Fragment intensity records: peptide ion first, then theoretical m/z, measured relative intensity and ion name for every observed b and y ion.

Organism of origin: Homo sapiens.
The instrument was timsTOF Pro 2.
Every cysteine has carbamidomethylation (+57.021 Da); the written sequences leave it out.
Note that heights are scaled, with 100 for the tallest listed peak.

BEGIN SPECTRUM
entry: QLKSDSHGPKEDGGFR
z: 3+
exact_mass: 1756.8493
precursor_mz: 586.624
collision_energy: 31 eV
| mass/charge | height | assignment |
| :--- | :--- | :--- |
| 322.187 | 30 | y2 |
| 370.245 | 98 | b3 |
| 436.230 | 52 | y4 |
| 593.784 | 83 | y11^2+ |
| 651.297 | 100 | y12^2+ |
| 680.300 | 60 | y6 |
| 758.861 | 30 | y14^2+ |
| 962.469 | 95 | y9 |
END SPECTRUM

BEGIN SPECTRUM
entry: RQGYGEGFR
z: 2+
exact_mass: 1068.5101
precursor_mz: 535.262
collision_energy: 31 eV
| mass/charge | height | assignment |
| :--- | :--- | :--- |
| 379.209 | 62 | y3 |
| 505.252 | 12 | b4 |
| 562.273 | 53 | b5 |
| 565.273 | 27 | y5 |
| 691.316 | 47 | b6 |
| 728.336 | 26 | y6 |
| 748.337 | 76 | b7 |
| 785.358 | 31 | y7 |
| 895.406 | 100 | b8 |
| 913.416 | 26 | y8 |
END SPECTRUM

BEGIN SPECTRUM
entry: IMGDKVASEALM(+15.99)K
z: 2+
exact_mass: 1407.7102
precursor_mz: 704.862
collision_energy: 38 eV
| mass/charge | height | assignment |
| :--- | :--- | :--- |
| 294.148 | 32 | y2 |
| 478.269 | 37 | y4 |
| 545.275 | 31 | b5 |
| 644.344 | 100 | b6 |
| 765.381 | 72 | y7 |
| 931.455 | 63 | b9 |
| 1002.492 | 54 | b10 |
| 1164.593 | 37 | y11 |
END SPECTRUM

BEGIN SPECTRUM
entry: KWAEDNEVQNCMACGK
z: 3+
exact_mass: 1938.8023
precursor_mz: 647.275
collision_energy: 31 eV
| mass/charge | height | assignment |
| :--- | :--- | :--- |
| 364.165 | 26 | y3 |
| 435.202 | 84 | y4 |
| 566.242 | 51 | y5 |
| 726.273 | 100 | y6 |
| 744.331 | 70 | b6 |
| 840.316 | 26 | y7 |
| 873.374 | 70 | b7 |
| 968.375 | 51 | y8 |
END SPECTRUM

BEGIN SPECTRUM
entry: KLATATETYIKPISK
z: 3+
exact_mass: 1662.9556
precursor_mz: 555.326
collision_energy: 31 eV
| mass/charge | height | assignment |
| :--- | :--- | :--- |
| 234.145 | 19 | y2 |
| 347.229 | 36 | y3 |
| 414.271 | 5 | b4 |
| 444.282 | 100 | y4 |
| 475.289 | 25 | y8^2+ |
| 485.308 | 11 | b5 |
| 490.258 | 6 | b9^2+ |
| 572.377 | 31 | y5 |
| 586.356 | 31 | b6 |
| 625.853 | 19 | y11^2+ |
| 659.374 | 17 | b12^2+ |
| 685.461 | 32 | y6 |
| 711.896 | 9 | y13^2+ |
| 715.398 | 11 | b7 |
| 816.446 | 10 | b8 |
| 848.524 | 29 | y7 |
| 949.572 | 34 | y8 |
| 979.509 | 17 | b9 |
| 1078.614 | 24 | y9 |
| 1179.662 | 19 | y10 |
| 1250.699 | 16 | y11 |
END SPECTRUM

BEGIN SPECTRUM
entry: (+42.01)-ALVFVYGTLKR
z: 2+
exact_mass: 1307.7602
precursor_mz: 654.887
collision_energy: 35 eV
| mass/charge | height | assignment |
| :--- | :--- | :--- |
| 227.139 | 100 | b2 |
| 326.207 | 57 | b3 |
| 416.298 | 25 | y3 |
| 473.276 | 73 | b4 |
| 572.344 | 23 | b5 |
| 574.367 | 45 | y5 |
| 737.430 | 49 | y6 |
| 836.499 | 11 | y7 |
| 983.567 | 11 | y8 |
| 1082.636 | 26 | y9 |
END SPECTRUM

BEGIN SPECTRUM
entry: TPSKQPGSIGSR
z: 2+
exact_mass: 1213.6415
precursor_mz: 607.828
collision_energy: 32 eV
| mass/charge | height | assignment |
| :--- | :--- | :--- |
| 286.140 | 27 | b3 |
| 319.172 | 41 | y3 |
| 414.235 | 100 | b4 |
| 542.293 | 32 | b5 |
| 576.310 | 25 | y6 |
| 673.363 | 57 | y7 |
| 801.421 | 23 | y8 |
| 1016.548 | 11 | y10 |
END SPECTRUM

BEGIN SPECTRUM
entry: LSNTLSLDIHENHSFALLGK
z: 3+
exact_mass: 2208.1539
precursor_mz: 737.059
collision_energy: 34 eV
| mass/charge | height | assignment |
| :--- | :--- | :--- |
| 204.134 | 65 | y2 |
| 315.166 | 25 | b3 |
| 317.218 | 84 | y3 |
| 416.214 | 13 | b4 |
| 430.302 | 100 | y4 |
| 493.775 | 21 | y9^2+ |
| 501.340 | 69 | y5 |
| 529.298 | 26 | b5 |
| 558.296 | 63 | y10^2+ |
| 626.825 | 57 | y11^2+ |
| 648.408 | 27 | y6 |
| 683.367 | 84 | y12^2+ |
| 735.440 | 56 | y7 |
| 740.881 | 49 | y13^2+ |
| 797.423 | 78 | y14^2+ |
| 840.939 | 68 | y15^2+ |
| 844.441 | 44 | b8 |
| 872.499 | 43 | y8 |
| 890.437 | 43 | b16^2+ |
| 897.481 | 56 | y16^2+ |
| 948.005 | 83 | y17^2+ |
| 986.542 | 24 | y9 |
| 1005.026 | 55 | y18^2+ |
| 1048.542 | 42 | y19^2+ |
| 1094.584 | 27 | b10 |
| 1115.584 | 34 | y10 |
| 1252.643 | 27 | y11 |
| 1365.727 | 21 | y12 |
| 1680.870 | 12 | y15 |
END SPECTRUM

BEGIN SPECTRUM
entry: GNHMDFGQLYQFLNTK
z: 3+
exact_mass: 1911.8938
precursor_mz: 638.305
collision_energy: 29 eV
| mass/charge | height | assignment |
| :--- | :--- | :--- |
| 622.356 | 28 | y5 |
| 719.814 | 100 | b12^2+ |
| 750.414 | 43 | y6 |
| 887.346 | 23 | b8 |
| 928.443 | 11 | y15^2+ |
| 1026.562 | 12 | y8 |
END SPECTRUM

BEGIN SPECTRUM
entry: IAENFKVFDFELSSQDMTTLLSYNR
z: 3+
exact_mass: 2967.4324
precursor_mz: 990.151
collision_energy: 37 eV
| mass/charge | height | assignment |
| :--- | :--- | :--- |
| 289.162 | 61 | y2 |
| 452.225 | 49 | y3 |
| 539.257 | 81 | y4 |
| 575.282 | 10 | b5 |
| 606.308 | 61 | b10^2+ |
| 652.341 | 67 | y5 |
| 670.830 | 31 | b11^2+ |
| 714.843 | 100 | y12^2+ |
| 727.372 | 10 | b12^2+ |
| 765.425 | 32 | y6 |
| 802.446 | 29 | b7 |
| 814.404 | 12 | b14^2+ |
| 814.901 | 41 | y14^2+ |
| 866.473 | 30 | y7 |
| 878.433 | 23 | b15^2+ |
| 879.422 | 43 | y15^2+ |
| 935.947 | 26 | b16^2+ |
| 949.514 | 39 | b8 |
| 967.521 | 25 | y8 |
| 1001.467 | 36 | b17^2+ |
| 1051.991 | 30 | b18^2+ |
| 1064.541 | 25 | b9 |
| 1098.561 | 81 | y9 |
| 1102.514 | 33 | b19^2+ |
| 1159.057 | 14 | b20^2+ |
| 1213.588 | 56 | y10 |
| 1215.599 | 76 | b21^2+ |
| 1259.115 | 55 | b22^2+ |
| 1340.646 | 75 | b23^2+ |
| 1340.652 | 55 | b11 |
| 1341.647 | 29 | y11 |
| 1428.679 | 22 | y12 |
| 1453.736 | 10 | b12 |
| 1515.711 | 26 | y13 |
| 1540.768 | 40 | b13 |
END SPECTRUM

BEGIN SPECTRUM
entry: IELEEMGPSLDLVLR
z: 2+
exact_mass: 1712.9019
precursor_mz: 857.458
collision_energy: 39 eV
| mass/charge | height | assignment |
| :--- | :--- | :--- |
| 243.134 | 38 | b2 |
| 288.203 | 36 | y2 |
| 356.218 | 58 | b3 |
| 387.271 | 57 | y3 |
| 485.261 | 81 | b4 |
| 500.355 | 29 | y4 |
| 614.303 | 42 | b5 |
| 615.382 | 32 | y5 |
| 728.466 | 14 | y6 |
| 745.344 | 39 | b6 |
| 802.365 | 32 | b7 |
| 815.499 | 16 | y7 |
| 899.418 | 13 | b8 |
| 912.551 | 65 | y8 |
| 969.573 | 100 | y9 |
| 1099.534 | 12 | b10 |
| 1100.613 | 60 | y10 |
| 1214.561 | 21 | b11 |
| 1229.656 | 27 | y11 |
| 1358.698 | 17 | y12 |
| 1471.782 | 14 | y13 |
END SPECTRUM

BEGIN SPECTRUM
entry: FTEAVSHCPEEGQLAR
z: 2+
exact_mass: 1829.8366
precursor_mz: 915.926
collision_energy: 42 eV
| mass/charge | height | assignment |
| :--- | :--- | :--- |
| 378.166 | 54 | b3 |
| 449.203 | 90 | b4 |
| 544.320 | 92 | y5 |
| 548.271 | 100 | b5 |
| 635.304 | 41 | b6 |
| 772.362 | 36 | b7 |
| 899.458 | 37 | y8 |
| 932.393 | 36 | b8 |
| 1059.489 | 19 | y9 |
| 1196.548 | 53 | y10 |
| 1283.580 | 19 | y11 |
| 1287.531 | 37 | b11 |
| 1453.685 | 19 | y13 |
END SPECTRUM